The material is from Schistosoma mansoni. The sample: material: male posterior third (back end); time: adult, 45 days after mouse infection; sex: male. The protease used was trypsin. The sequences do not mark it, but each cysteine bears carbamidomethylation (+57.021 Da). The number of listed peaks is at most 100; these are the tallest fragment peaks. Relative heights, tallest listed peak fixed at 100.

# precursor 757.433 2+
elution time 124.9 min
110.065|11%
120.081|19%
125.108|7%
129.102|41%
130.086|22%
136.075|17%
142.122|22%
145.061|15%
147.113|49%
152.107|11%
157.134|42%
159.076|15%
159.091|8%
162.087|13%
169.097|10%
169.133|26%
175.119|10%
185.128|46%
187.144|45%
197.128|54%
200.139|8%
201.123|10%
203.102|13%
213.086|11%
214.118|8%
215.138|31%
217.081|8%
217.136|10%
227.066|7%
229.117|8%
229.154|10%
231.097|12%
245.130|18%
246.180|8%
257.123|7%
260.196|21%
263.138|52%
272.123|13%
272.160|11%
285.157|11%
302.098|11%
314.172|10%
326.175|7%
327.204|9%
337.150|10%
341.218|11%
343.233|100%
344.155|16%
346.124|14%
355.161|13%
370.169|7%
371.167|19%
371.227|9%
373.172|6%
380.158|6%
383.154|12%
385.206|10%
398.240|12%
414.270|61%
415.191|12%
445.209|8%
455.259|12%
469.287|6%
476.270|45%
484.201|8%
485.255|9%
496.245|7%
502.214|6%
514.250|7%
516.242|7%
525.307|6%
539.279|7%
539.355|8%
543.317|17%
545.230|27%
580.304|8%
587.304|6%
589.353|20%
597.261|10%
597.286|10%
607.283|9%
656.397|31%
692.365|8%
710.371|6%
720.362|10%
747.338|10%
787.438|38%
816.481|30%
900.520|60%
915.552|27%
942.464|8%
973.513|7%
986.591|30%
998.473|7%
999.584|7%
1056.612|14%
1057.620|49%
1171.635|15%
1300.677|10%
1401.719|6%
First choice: LASGQAAVNLISEIK - 99%
Modified residues: none | Chemical formula: C66H116N18O22 | Calculated monoisotopic mass: 1512.8512 Da | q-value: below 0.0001 | Order not fixed by the main ion series: L1-A2, G4-Q5, N9-L10, S12-E13
Labelled peaks: 147.113 -> y1 | 260.196 -> y2 | 476.270 -> y4 | 589.353 -> y5 | 816.481 -> y7 | 915.552 -> y8 | 986.591 -> y9 | 1057.620 -> y10 | 185.128 -> b2 | 272.160 -> b3 | 129.102 -> y1-H2O | 130.086 -> y1-NH3 | 371.227 -> y3-H2O | 157.134 -> a2 | 257.123 -> int(GQA) | 285.157 -> int(AVN) | 327.204 -> int(VNL) | 341.218 -> int(NLI) | 344.155 -> int(ASGQ) | 398.240 -> int(AVNL)